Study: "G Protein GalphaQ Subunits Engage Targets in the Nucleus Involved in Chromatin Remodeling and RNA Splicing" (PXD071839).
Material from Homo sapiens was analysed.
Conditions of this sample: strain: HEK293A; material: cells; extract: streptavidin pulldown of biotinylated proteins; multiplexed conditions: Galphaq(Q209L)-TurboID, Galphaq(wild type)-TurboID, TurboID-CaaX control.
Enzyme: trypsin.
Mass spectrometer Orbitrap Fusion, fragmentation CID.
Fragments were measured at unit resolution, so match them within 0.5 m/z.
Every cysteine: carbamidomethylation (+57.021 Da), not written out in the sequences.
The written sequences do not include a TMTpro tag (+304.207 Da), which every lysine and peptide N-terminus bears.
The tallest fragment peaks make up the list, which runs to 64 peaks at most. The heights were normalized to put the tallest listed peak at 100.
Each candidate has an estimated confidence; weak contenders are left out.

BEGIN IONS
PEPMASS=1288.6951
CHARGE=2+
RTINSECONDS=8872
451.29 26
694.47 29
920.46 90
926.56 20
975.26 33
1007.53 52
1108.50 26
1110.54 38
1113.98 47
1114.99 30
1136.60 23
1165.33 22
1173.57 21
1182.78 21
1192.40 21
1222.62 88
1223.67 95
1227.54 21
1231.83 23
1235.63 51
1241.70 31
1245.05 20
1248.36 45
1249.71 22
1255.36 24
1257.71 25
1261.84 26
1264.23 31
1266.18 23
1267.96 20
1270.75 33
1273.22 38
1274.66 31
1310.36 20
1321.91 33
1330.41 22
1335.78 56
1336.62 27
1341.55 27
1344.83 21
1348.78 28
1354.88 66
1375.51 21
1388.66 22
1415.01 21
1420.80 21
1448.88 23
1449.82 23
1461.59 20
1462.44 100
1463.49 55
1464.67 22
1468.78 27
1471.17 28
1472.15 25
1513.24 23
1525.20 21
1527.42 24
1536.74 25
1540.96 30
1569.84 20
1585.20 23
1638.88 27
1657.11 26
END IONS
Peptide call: IMEFTTTLLNTSPEGWK, probability 99%
Modified residues: only the fixed ones
Mass error: -3.7 ppm
From protein: DNA-dependent protein kinase catalytic subunit (PRKDC, P78527)
Species: Homo sapiens
Observed mass: 2575.376 Da
Matched peaks:
  451.29 y1
  694.47 y3
  920.46 y5
  926.56 b5
  1007.53 y6
  1108.50 y7
  1110.54 b7-H2O
  1222.62 y8
  1223.67 b8-H2O
  1241.70 b8
  1335.78 y9
  1336.62 y9 13C
  1354.88 b9
  1448.88 y10
  1449.82 y10 13C
  1468.78 b10
  1569.84 b11
  1638.88 b12-H2O